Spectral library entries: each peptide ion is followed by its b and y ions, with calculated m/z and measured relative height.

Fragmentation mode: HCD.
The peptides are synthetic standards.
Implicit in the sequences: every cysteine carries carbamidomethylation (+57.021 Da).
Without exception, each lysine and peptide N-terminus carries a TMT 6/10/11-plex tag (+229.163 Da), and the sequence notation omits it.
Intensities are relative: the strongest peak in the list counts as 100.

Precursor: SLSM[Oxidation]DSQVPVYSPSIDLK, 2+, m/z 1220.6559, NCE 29
317.202 3 b1+
376.276 15 y1+
430.286 6 b2+
489.360 37 y2+
517.318 4 b3+
604.387 12 y3+
664.354 3 b4+
717.471 3 y4+
779.381 17 b5+
804.503 2 y5+
866.413 4 b6+
901.556 33 y6+
988.588 24 y7+
994.471 23 b7+
1093.540 66 b8+
1151.651 17 y8+
1190.592 2 b9+
1250.719 3 y9+
1289.661 9 b10+
1347.772 100 y10+
1446.841 10 y11+
1452.724 8 b11+
1539.756 8 b12+
1574.899 3 y12+
1661.931 13 y13+
1776.958 2 y14+
1836.925 1 b15+
1951.952 4 b16+

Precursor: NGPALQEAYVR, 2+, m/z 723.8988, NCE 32
175.119 100 y1+
274.187 10 y2+
344.213 84 b1+
401.235 49 b2+
437.251 8 y3+
498.287 4 b3+
508.288 84 y4+
552.296 2 y10++
569.324 41 b4+
637.330 12 y5+
682.409 55 b5+
765.389 20 y6+
810.467 35 b6+
878.473 14 y7+
939.510 59 b7+
949.510 8 y8+
1010.547 53 b8+
1046.563 45 y9+
1103.584 75 y10+
1173.610 41 b9+
1272.679 37 b10+

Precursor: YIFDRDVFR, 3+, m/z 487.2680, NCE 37
175.119 76 y1+
322.187 19 y2+
346.696 66 y5++
393.234 65 b1+
421.256 59 y3+
462.761 6 b5++
477.743 7 y7++
506.318 72 b2+
520.274 100 b6++
534.285 17 y8++
536.283 47 y4+
569.808 23 b7++
643.343 24 b8++
768.413 46 b4+

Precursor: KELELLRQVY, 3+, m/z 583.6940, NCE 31
182.081 38 y1+
281.150 12 y2+
294.218 23 b1++
358.739 78 b2++
409.208 5 y3+
415.281 50 b3++
479.802 91 b4++
536.344 99 b5++
565.309 9 y4+
592.886 100 b6++
670.937 70 b7++
678.393 19 y5+
734.966 14 b8++
784.500 18 b9++
791.477 51 y6+
920.520 36 y7+
958.597 7 b4+
1033.604 51 y8+
1162.647 24 y9+

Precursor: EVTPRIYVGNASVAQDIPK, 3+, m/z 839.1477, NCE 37
237.168 3 y2++
359.213 11 b1+
376.276 23 y1+
406.745 5 b5++
458.281 6 b2+
473.328 100 y2+
544.819 1 b7++
559.329 8 b3+
586.413 20 y3+
594.353 1 b8++
622.864 1 b9++
679.885 8 b10++
715.404 8 b11++
758.920 22 b12++
808.454 10 b13++
812.483 3 b5+
829.498 4 y5+
843.972 8 b14++
852.480 2 y14++
900.535 6 y6+
908.002 4 b15++
965.515 25 b16++
999.604 1 y7+
1022.057 2 b17++
1079.115 1 y18++